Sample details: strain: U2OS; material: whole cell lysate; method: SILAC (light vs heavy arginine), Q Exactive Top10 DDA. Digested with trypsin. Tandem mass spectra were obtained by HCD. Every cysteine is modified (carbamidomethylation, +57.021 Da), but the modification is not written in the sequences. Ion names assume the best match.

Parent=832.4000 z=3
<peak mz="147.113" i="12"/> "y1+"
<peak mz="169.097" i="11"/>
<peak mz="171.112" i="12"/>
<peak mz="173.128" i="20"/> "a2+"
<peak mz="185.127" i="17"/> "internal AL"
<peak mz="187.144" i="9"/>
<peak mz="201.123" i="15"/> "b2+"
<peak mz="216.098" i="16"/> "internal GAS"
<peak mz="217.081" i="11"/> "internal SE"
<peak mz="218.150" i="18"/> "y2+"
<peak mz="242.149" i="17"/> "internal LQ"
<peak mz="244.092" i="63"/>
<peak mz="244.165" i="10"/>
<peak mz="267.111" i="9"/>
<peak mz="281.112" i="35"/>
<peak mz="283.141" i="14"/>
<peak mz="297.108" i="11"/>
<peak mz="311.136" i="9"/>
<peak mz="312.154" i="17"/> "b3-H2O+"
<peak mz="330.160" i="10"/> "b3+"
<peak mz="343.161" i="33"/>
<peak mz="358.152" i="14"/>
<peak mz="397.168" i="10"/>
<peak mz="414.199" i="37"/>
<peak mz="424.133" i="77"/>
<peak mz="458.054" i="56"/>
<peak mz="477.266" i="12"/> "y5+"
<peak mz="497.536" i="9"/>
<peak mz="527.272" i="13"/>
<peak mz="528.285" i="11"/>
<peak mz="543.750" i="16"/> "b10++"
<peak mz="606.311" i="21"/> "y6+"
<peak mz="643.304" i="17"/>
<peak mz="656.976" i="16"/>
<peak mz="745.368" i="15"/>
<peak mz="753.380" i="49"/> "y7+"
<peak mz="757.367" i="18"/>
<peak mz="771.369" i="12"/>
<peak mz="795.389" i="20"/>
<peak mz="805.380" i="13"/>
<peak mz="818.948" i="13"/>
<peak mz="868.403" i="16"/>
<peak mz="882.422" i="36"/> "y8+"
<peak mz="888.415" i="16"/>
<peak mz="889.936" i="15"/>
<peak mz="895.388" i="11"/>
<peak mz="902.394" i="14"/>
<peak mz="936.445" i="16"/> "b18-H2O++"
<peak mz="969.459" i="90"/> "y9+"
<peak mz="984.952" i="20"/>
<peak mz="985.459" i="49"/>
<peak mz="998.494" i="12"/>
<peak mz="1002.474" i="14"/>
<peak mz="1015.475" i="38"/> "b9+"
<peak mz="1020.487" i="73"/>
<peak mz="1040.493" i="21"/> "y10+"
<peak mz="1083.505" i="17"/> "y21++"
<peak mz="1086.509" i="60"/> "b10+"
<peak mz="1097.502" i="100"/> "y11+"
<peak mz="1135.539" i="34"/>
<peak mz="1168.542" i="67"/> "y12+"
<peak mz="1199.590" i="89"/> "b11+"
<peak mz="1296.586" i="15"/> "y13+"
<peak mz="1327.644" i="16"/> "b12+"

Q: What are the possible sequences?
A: LSELDDRADALQAGASQ[Deamidated]FETSAAK - secure, 99%

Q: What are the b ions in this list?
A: b2, b3, b9, b10, b11 and b12.

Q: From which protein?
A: Vesicle-associated membrane protein 2 (VAMP2, P63027), residues 60 to 83; number of other genes with the same peptide: 1.

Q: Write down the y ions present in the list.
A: y1, y2, y5, y6, y7, y8, y9, y10, y11, y12, y13 and y21.